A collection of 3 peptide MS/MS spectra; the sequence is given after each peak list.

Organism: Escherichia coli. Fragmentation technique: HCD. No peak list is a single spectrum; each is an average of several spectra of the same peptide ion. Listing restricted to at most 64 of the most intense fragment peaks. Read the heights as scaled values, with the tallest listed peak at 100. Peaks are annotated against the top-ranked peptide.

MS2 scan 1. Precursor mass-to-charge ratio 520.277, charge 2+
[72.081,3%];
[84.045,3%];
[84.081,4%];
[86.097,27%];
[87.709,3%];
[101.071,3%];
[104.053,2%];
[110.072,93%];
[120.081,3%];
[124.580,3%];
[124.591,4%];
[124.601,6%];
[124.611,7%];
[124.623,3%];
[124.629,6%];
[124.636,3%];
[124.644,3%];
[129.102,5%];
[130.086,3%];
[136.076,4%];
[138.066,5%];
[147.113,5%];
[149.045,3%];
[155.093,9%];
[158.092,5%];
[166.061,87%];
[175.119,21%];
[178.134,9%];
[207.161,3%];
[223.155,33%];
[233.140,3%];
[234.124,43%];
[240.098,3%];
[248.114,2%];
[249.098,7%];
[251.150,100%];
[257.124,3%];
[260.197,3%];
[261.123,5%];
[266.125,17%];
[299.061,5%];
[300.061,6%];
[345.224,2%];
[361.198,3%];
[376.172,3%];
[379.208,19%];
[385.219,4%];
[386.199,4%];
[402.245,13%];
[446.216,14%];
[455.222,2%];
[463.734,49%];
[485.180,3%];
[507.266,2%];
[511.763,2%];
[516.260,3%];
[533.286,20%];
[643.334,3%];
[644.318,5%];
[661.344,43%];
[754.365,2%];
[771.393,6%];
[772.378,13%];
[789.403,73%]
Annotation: 175.119 (y1), 345.224 (y3), 402.245 (y4), 533.286 (y5), 661.344 (y6), 789.403 (y7), 463.734 (y8++), 251.150 (b2), 379.208 (b3), 507.266 (b4), 158.092 (y1-NH3), 385.219 (y4-NH3), 516.260 (y5-NH3), 644.318 (y6-NH3), 772.378 (y7-NH3), 455.222 (y8-NH3++), 233.140 (b2-H2O), 361.198 (b3-H2O), 223.155 (a2), 511.763 (parent-NH3++), 257.124 (QQ internal), 266.125 (HQ internal), 84.045 (immonium Q-NH3), 86.097 (immonium L/I), 101.071 (immonium Q), 104.053 (immonium M), 110.072 (immonium H)
Putative peptide: IHQQMGGLR [near certain]
Backbone bonds with an ion: 7 of 8
From protein: Inosine-5'-monophosphate dehydrogenase (guaB, P0ADG7)
Order taken from the database: G7-L8

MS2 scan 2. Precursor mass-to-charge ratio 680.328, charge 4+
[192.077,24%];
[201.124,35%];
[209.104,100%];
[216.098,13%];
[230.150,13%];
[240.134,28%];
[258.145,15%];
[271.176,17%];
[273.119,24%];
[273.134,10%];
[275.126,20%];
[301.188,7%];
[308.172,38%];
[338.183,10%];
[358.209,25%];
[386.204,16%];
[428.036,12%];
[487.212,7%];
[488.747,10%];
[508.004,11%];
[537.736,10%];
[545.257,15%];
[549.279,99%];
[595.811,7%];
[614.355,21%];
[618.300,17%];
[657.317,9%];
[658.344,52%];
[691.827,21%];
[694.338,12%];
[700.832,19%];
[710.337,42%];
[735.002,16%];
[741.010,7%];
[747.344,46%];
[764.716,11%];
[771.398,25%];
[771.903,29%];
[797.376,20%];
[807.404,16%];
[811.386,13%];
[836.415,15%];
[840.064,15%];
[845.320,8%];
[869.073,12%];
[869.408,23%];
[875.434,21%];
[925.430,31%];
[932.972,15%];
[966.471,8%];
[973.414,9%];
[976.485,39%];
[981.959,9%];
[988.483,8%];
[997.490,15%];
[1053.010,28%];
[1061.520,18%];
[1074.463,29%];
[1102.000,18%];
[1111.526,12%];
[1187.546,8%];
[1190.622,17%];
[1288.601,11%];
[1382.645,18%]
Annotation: 338.183 (y2), 549.279 (y4), 845.320 (y6), 973.414 (y7), 487.212 (y7++), 1074.463 (y8), 537.736 (y8++), 1187.546 (y9), 1288.601 (y10), 694.338 (y11++), 981.959 (y16++), 797.376 (y20+++), 840.064 (y22+++), 869.073 (y23+++), 201.124 (b2), 258.145 (b3), 386.204 (b5), 618.300 (y5-H3PO4), 747.344 (y6-H3PO4), 875.434 (y7-H3PO4), 976.485 (y8-H3PO4), 488.747 (y8-H3PO4++), 1190.622 (y10-H3PO4), 595.811 (y10-H3PO4++), 932.972 (y16-H3PO4++), 997.490 (y17-H3PO4++), 1102.000 (y18-NH3++), 240.134 (b3-H2O), 657.317 (b13-H2O++), 230.150 (a3), 358.209 (a5), 216.098 (SGA internal), 273.119 (SGAG internal), 869.408 (y23+++ isotope)
Putative peptide: ISGAGIQESHVHDVTITKES(+79.97)PNYR [near certain]
Backbone bonds with an ion: 14 of 23
From protein: Inosine-5'-monophosphate dehydrogenase (guaB, P0ADG7)
Order taken from the database: I6-E8, S9-D13, E19-S20, P21-N22, Y23-R24

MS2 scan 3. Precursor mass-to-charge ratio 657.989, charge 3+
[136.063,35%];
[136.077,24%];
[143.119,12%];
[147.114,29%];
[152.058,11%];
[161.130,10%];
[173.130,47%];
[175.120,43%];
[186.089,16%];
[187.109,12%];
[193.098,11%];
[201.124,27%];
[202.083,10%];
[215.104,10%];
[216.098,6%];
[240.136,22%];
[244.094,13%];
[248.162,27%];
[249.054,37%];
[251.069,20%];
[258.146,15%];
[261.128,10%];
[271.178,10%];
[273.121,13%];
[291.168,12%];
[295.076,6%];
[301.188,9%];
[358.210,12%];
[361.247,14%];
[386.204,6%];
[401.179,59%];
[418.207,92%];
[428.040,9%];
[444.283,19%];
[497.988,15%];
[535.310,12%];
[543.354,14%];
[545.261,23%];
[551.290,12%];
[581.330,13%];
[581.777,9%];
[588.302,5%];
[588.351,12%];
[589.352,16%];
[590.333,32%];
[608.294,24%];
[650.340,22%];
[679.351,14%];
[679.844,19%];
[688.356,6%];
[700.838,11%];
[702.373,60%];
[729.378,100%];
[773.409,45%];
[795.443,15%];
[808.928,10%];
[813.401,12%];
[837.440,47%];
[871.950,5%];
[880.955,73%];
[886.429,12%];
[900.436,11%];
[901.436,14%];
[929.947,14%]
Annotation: 147.114 (y1), 248.162 (y2), 361.247 (y3), 886.429 (y16++), 929.947 (y17++), 201.124 (b2), 258.146 (b3), 386.204 (b5), 444.283 (y4-H3PO4), 543.354 (y5-H3PO4), 795.443 (y7-H3PO4), 688.356 (y12-H3PO4++), 773.409 (y14-H3PO4++), 808.928 (y15-H3PO4++), 837.440 (y16-H3PO4++), 880.955 (y17-H3PO4++), 240.136 (b3-H2O), 173.130 (a2), 358.210 (a5), 186.089 (GAG internal), 216.098 (SGA internal), 273.121 (SGAG internal)
Putative peptide: ISGAGIQESHVHDVT(+79.97)ITK [very likely]
Backbone bonds with an ion: 7 of 17
From protein: Inosine-5'-monophosphate dehydrogenase (guaB, P0ADG7)
Order taken from the database: A4-G5, I6-T15